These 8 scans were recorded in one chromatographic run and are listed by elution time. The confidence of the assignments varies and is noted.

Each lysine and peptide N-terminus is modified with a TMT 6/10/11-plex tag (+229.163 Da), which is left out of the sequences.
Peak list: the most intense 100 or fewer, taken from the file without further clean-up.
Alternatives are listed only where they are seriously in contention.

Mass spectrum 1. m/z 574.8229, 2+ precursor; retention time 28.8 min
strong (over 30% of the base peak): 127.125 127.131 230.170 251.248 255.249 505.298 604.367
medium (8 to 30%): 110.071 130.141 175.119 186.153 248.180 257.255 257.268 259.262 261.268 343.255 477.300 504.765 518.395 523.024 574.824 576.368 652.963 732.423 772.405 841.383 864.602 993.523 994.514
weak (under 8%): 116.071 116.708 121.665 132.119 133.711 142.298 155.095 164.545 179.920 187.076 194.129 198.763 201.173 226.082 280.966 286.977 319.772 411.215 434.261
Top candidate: FGAVQNQR
Assignment confidence: favoured
Runners-up: none
Fragment matches: 230.17 -> tag ion, 127.13 -> tag reporter, 505.30 -> b3, 127.13 -> tag reporter, 604.37 -> b4, 175.12 -> y1, 574.82 -> parent^2, 772.41 -> y7, 130.14 -> tag reporter, 576.37 -> a4, 732.42 -> b5, 477.30 -> a3, 434.26 -> b2

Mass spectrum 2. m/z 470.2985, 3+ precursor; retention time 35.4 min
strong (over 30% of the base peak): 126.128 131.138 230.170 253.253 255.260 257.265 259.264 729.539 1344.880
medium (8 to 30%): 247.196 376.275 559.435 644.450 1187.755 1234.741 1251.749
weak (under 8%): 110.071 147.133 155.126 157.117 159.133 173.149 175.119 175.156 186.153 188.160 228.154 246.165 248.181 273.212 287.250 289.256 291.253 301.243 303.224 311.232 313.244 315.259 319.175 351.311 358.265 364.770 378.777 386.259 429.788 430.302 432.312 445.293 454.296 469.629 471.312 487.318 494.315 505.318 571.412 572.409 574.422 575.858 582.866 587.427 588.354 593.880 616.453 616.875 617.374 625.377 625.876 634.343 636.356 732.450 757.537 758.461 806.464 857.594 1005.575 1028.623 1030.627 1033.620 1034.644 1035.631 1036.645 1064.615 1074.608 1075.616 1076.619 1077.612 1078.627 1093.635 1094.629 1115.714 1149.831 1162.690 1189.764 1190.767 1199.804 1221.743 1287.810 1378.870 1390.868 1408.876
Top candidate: unidentified

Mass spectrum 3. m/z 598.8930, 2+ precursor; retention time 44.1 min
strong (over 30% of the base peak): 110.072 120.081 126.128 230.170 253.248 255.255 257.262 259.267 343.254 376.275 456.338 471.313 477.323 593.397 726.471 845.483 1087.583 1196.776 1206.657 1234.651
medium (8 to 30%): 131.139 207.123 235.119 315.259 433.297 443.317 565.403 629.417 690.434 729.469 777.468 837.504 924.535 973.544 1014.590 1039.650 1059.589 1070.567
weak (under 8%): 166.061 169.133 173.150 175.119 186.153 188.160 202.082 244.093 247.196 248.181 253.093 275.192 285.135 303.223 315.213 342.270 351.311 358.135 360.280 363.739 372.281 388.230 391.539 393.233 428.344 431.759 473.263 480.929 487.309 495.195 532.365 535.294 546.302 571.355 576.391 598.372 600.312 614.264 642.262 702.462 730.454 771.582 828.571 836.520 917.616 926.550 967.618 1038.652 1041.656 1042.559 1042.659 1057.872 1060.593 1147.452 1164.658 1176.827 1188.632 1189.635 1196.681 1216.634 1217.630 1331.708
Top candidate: LQPPVGK
Assignment confidence: probable
Runners-up: none
Fragment matches: 1196.78 -> parent, 230.17 -> tag ion, 726.47 -> y5, 343.25 -> b1, 471.31 -> b2, 126.13 -> tag reporter, 376.28 -> y1, 131.14 -> tag reporter, 315.26 -> a1, 629.42 -> y4, 433.30 -> y2, 837.50 -> y6-17, 443.32 -> a2, 532.37 -> y3, 363.74 -> y5^2, 315.21 -> y4^2

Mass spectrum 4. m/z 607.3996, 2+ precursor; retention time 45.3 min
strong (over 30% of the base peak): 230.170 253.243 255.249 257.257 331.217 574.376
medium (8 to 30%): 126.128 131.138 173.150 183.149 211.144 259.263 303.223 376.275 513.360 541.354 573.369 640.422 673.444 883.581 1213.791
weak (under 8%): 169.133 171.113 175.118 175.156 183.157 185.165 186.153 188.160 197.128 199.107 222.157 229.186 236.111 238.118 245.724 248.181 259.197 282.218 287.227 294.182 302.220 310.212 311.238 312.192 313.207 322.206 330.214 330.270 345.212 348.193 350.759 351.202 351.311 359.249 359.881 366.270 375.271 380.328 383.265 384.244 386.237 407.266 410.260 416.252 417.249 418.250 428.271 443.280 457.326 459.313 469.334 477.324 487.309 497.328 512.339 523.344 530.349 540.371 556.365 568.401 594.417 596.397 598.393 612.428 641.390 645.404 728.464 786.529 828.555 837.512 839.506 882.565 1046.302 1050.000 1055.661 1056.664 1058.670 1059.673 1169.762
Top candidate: TPISIPK
Assignment confidence: uncertain
Runners-up: TLPPSLK - outside chance
More than one peptide fits the precursor and some of the fragments.
Fragment matches (first sequence): 230.17 -> tag ion, 331.22 -> b1, 126.13 -> tag reporter, 541.35 -> b3, 303.22 -> a1, 376.28 -> y1, 883.58 -> y6, 673.44 -> y4, 1213.79 -> parent, 513.36 -> a3, 131.14 -> tag reporter, 786.53 -> y5, 523.34 -> b3-18, 568.40 -> y3-18, 410.26 -> b2-18, 428.27 -> b2, 598.39 -> parent-18^2, 359.25 -> y1-17

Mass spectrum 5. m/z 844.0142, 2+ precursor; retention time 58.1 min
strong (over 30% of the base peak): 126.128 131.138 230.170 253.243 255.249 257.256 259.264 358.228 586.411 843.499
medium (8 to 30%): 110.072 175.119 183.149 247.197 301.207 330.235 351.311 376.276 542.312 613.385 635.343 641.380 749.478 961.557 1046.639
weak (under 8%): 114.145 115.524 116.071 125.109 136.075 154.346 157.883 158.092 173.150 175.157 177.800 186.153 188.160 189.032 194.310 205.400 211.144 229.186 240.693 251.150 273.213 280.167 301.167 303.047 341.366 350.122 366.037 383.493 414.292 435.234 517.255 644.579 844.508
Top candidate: QPSVPISYPIK
Assignment confidence: favoured
Runners-up: none
Fragment matches: 230.17 -> tag ion, 126.13 -> tag reporter, 586.41 -> y3, 358.23 -> b1, 131.14 -> tag reporter, 330.24 -> a1, 376.28 -> y1, 542.31 -> b3, 641.38 -> b4, 1046.64 -> y7, 749.48 -> y4, 613.39 -> a4, 136.08 -> Imm-Y

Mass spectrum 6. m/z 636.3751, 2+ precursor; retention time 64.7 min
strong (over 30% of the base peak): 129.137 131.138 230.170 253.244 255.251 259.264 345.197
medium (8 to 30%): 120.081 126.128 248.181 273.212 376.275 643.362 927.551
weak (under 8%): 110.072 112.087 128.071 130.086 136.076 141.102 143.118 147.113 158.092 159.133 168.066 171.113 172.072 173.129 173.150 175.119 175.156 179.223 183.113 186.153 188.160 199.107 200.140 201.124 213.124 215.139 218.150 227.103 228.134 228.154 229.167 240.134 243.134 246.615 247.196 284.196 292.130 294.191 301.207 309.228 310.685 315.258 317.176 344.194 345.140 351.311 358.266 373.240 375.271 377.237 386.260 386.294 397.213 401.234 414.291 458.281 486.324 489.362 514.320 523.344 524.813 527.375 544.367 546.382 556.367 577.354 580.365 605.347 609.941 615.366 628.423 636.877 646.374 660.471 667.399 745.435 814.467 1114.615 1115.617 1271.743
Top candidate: DLFSFGK
Assignment confidence: uncertain
Runners-up: none
Fragment matches: 230.17 -> tag ion, 345.20 -> b1, 131.14 -> tag reporter, 129.14 -> tag reporter, 376.28 -> y1, 927.55 -> y6, 126.13 -> tag reporter, 120.08 -> Imm-F, 814.47 -> y5, 1271.74 -> parent, 580.37 -> y3, 458.28 -> b2, 667.40 -> y4, 605.35 -> b3, 358.27 -> y1-18, 577.35 -> a3, 292.13 -> internal SFG

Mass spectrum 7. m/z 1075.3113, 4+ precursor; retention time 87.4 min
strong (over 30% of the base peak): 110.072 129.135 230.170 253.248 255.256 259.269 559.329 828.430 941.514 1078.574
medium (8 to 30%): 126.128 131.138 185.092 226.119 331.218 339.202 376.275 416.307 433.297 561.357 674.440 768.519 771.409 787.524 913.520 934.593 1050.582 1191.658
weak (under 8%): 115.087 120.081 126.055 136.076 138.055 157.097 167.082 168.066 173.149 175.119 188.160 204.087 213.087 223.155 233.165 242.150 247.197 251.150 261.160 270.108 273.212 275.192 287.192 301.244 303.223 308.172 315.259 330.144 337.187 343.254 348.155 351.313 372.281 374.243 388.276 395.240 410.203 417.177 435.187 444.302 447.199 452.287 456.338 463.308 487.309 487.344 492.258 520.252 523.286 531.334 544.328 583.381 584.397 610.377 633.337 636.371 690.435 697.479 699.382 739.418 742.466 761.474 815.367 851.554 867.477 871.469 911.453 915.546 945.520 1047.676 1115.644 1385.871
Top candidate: unidentified

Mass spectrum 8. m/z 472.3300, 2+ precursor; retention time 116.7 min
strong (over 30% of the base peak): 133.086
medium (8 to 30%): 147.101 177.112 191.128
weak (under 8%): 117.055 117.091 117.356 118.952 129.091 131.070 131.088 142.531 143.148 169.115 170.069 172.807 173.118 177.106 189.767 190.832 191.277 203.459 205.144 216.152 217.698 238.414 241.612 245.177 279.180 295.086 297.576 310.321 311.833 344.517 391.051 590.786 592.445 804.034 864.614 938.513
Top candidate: none found

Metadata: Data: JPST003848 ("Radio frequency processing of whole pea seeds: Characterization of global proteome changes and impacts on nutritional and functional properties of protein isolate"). Organism(s): Lathyrus oleraceus subsp. oleraceus. The sample: material: seed protein isolate. enzyme=trypsin. The instrument in this experiment was Q Exactive.